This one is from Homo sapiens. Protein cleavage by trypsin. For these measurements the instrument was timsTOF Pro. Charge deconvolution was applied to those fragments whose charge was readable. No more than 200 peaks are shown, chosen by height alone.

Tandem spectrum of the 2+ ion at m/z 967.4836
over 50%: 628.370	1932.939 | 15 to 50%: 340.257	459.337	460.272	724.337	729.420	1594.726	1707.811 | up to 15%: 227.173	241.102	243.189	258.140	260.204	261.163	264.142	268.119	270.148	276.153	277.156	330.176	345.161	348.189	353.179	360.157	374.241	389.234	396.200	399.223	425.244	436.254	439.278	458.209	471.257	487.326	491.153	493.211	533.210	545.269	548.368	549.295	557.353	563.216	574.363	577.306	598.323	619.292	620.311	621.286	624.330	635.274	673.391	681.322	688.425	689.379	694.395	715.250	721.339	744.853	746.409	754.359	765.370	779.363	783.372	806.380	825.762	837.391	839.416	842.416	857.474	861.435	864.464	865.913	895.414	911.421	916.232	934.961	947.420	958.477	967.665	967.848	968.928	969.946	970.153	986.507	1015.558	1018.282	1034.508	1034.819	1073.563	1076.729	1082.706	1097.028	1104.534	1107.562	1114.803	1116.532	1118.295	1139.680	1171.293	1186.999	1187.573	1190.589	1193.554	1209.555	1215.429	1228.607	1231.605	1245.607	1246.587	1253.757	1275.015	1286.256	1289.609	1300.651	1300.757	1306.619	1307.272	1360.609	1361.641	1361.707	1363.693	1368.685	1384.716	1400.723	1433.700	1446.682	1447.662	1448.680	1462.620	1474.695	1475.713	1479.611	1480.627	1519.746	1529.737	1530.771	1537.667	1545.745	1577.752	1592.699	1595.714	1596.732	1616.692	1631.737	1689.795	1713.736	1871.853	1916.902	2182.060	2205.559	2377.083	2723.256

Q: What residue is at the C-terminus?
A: Lysine (K)

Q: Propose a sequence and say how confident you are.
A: LLLFSDGN[Deamidated]SQ[Deamidated]GATPAAIEK
ID confidence: probable
Next best: none

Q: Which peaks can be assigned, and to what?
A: 227.17 b2+, 258.14 y2-H2O+, 270.15 ATP internal, 276.15 y2+, 340.26 b3+, 389.23 y3+, 459.34 a4+, 460.27 y4+, 487.33 b4+, 574.36 b5+, 628.37 y6+, 689.38 b6+, 724.34 y15++, 729.42 y7+, 746.41 b7+, 857.47 y9+, 861.44 b8+, 958.48 precursor-H2O++, 986.51 y10+, 1073.56 y11+, 1116.53 b11-H2O+, 1187.57 b12-H2O+, 1245.61 y13+, 1289.61 b13-NH3+, 1306.62 b13+, 1360.61 y14+, 1447.66 y15+, 1474.70 b15+, 1545.75 b16+, 1594.73 y16+, 1689.80 y17-H2O+, 1707.81 y17+

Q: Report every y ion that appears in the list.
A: y2, y3, y4, y6, y7, y9, y10, y11, y13, y14, y15, y16 and y17.

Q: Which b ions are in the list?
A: b2, b3, b4, b5, b6, b7, b8, b13, b15 and b16.